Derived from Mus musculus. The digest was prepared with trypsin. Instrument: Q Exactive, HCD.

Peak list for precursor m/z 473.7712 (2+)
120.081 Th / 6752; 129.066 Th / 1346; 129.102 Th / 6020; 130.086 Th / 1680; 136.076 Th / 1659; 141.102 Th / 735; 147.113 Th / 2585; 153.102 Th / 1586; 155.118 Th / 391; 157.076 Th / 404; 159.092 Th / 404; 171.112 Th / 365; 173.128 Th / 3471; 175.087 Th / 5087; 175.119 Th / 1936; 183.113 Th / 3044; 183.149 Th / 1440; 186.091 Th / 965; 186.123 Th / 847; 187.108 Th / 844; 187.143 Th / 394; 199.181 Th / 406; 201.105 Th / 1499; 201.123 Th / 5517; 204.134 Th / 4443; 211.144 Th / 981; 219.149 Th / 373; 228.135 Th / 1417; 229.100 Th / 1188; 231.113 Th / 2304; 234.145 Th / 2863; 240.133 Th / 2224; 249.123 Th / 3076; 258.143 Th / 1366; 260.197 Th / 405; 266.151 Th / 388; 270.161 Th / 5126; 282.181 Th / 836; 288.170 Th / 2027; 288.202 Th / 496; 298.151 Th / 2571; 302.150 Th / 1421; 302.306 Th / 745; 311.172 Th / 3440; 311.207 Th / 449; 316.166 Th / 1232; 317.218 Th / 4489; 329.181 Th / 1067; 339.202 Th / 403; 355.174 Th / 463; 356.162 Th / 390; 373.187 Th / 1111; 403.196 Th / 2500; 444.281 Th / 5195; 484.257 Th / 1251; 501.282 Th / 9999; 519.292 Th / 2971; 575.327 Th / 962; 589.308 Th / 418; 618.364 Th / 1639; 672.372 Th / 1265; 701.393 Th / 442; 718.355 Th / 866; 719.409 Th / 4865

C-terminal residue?
Lysine, symbol K.

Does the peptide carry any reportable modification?
Yes, namely oxidation on W6.

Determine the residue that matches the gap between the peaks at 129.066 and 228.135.
Observed difference: 99.069. Matching residue: valine (V). Residue mass: 99.068.

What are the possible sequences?
AGVTVW[+15.9949]LGK [90%]

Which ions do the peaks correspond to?
129.066 b2, 129.102 y1-H2O, 130.086 y1-NH3, 147.113 y1, 159.092 imm. W, 186.123 y2-H2O, 187.108 y2-NH3, 204.134 y2, 228.135 b3, 240.133 internal GVT-H2O, 258.143 internal GVT, 311.172 b4-H2O, 317.218 y3, 329.181 b4, 373.187 internal W[+15.9949]LG, 403.196 internal TVW[+15.9949], 501.282 y4-H2O, 519.292 y4, 618.364 y5, 701.393 y6-H2O, 719.409 y6

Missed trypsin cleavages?
None.

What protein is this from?
Mucin-2 (Fcgbp, E9Q9C6), residues 2522 to 2530 (shared; other genes: 1).

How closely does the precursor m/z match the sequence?
The theoretical value, m/z 473.7715, yields a relative error of -0.5 ppm.